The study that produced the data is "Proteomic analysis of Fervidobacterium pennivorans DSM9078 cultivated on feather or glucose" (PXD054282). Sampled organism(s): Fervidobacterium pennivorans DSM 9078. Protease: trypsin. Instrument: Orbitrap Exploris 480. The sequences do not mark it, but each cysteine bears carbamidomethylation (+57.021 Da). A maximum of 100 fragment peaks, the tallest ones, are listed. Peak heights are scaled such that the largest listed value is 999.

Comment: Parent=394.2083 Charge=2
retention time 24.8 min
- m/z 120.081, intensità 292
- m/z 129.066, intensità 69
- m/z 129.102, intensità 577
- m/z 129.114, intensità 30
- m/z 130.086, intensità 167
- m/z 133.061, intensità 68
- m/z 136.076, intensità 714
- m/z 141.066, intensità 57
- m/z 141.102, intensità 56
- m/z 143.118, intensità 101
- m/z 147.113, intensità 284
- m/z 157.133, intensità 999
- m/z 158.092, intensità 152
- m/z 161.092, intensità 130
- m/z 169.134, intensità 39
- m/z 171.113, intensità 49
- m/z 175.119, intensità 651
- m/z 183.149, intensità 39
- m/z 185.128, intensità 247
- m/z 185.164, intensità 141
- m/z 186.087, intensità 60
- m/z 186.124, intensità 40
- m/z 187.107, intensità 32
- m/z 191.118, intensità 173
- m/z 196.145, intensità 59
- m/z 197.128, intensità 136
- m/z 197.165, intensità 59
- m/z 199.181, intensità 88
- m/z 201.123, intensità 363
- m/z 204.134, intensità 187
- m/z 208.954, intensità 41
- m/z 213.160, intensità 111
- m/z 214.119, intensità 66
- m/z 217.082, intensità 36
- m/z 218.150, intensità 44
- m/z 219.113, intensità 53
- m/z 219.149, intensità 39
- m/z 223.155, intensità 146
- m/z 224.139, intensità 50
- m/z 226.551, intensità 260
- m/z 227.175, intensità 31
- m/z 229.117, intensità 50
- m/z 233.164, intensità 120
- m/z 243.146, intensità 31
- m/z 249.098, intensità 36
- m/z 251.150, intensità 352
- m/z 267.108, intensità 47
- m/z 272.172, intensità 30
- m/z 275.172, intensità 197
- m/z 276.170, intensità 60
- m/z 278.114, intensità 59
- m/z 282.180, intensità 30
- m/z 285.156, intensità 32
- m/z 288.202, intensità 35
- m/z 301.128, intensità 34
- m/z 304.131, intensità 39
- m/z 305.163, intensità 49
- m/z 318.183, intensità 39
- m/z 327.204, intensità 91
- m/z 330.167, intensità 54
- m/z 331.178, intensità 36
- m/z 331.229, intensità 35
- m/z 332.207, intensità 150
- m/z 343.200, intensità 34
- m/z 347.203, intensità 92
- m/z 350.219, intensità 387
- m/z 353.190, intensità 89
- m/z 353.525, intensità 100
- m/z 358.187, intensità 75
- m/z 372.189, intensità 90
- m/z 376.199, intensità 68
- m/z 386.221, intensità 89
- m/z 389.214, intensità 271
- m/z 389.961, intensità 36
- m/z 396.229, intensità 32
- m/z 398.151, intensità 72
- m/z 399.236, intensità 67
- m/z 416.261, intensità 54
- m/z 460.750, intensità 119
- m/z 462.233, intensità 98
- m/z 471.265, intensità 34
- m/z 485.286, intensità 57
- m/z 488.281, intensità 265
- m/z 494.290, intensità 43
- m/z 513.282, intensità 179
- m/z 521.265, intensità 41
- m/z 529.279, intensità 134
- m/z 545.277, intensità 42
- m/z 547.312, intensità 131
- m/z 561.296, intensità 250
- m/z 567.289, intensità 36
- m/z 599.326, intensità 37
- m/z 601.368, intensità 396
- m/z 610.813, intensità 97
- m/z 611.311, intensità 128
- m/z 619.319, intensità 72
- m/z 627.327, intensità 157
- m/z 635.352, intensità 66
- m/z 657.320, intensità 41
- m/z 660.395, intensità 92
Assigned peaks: no ion series assigned
Top hit: no peptide assigned